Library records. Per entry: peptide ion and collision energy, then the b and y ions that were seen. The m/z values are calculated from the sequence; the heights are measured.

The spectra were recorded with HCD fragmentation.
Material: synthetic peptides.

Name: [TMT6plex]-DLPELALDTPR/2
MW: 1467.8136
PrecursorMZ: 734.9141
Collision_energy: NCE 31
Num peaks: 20
175.119 100 y1
272.172 130 y2
345.197 500 b1
373.219 999 y3
458.281 519 b2
488.246 10 y4
562.819 10 y10^2+
601.330 40 y5
672.367 60 y6
684.377 200 b4
785.452 110 y7
797.461 140 b5
868.498 190 b6
914.494 30 y8
981.582 90 b7
1011.547 609 y9
1096.609 849 b8
1124.631 250 y10
1197.656 130 b9
1294.709 20 b10

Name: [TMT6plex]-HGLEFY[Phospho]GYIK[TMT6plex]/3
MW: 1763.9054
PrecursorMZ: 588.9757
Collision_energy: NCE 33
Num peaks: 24
212.629 20 b2^2+
245.184 40 y2^2+
269.171 70 b3^2+
326.715 10 y3^2+
333.692 450 b4^2+
367.229 90 b1
376.276 999 y1
407.226 350 b5^2+
424.251 130 b2
489.360 869 y2
528.741 370 b6^2+
537.335 250 b3
550.275 110 y6^2+
557.252 599 b7^2+
638.784 30 b8^2+
652.423 200 y3
666.377 519 b4
709.445 559 y4
813.446 180 b5
952.474 130 y5
1056.475 30 b6
1099.543 20 y6
1113.497 90 b7
1276.560 20 b8

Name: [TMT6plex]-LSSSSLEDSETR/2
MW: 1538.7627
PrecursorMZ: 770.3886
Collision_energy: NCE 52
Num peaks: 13
175.119 899 y1
276.167 999 y2
343.254 420 b1
405.209 40 y3
430.286 250 b2
492.241 480 y4
517.318 190 b3
604.350 250 b4
607.268 70 y5
691.382 330 b5
804.466 50 b6
933.509 20 b7
1048.536 30 b8

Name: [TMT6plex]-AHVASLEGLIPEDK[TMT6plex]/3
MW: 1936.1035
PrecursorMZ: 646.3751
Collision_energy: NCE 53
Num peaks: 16
219.637 130 b2^2+
269.171 180 b3^2+
301.207 280 b1
304.690 170 b4^2+
348.206 170 b5^2+
376.276 230 y1
438.266 999 b2
491.303 110 y2
537.335 230 b3
608.372 150 b4
620.345 110 y3
695.404 120 b5
717.398 120 y4
808.488 20 b6
937.530 20 b7
994.552 20 b8

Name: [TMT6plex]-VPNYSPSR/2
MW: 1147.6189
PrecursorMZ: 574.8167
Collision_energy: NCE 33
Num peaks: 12
175.119 150 y1
329.239 999 b1
359.204 50 y3
410.701 40 y7^2+
446.236 30 y4
540.334 60 b3
609.299 30 y5
703.398 60 b4
723.342 20 y6
790.430 130 b5
820.395 779 y7
974.514 40 b7

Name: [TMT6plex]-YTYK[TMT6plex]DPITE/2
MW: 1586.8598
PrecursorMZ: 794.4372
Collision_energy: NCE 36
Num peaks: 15
249.108 30 y2
393.234 100 b1
459.245 20 y4
494.281 70 b2
507.805 50 b4^2+
565.318 999 b5^2+
613.845 70 b6^2+
657.345 50 b3
670.387 100 b7^2+
720.911 30 b8^2+
931.530 30 y6
1014.602 20 b4
1094.593 30 y7
1129.629 60 b5
1195.641 50 y8

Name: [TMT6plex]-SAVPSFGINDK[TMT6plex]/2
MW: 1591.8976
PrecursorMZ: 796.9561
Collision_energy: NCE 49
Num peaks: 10
317.202 829 b1
376.276 330 y1
388.239 999 b2
487.308 220 b3
491.303 40 y2
605.346 60 y3
671.393 20 b5
718.430 10 y4
775.451 20 y5
1106.604 20 y8

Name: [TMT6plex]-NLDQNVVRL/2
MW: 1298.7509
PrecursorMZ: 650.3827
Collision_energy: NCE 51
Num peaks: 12
288.203 80 y2
344.213 649 b1
387.271 30 y3
457.297 340 b2
486.340 20 y4
572.324 999 b3
600.383 20 y5
700.383 350 b4
728.441 80 y6
814.426 260 b5
843.468 30 y7
913.494 10 b6

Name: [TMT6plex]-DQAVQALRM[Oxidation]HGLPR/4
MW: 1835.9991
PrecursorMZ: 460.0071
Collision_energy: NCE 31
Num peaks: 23
175.119 50 y1
272.172 60 y2
345.197 60 b1
356.203 10 y9^3+
385.256 20 y3
398.889 20 y10^3+
431.912 10 y11^3+
441.740 20 y7^2+
442.277 100 y4
465.917 10 b10^3+
473.256 490 b2
484.924 20 b11^3+
498.282 80 y8^2+
533.801 280 y9^2+
544.293 999 b3
556.325 20 b8^2+
579.336 30 y5
597.830 579 y10^2+
629.842 20 b9^2+
643.361 200 b4
647.364 80 y11^2+
771.420 20 b5
842.457 10 b6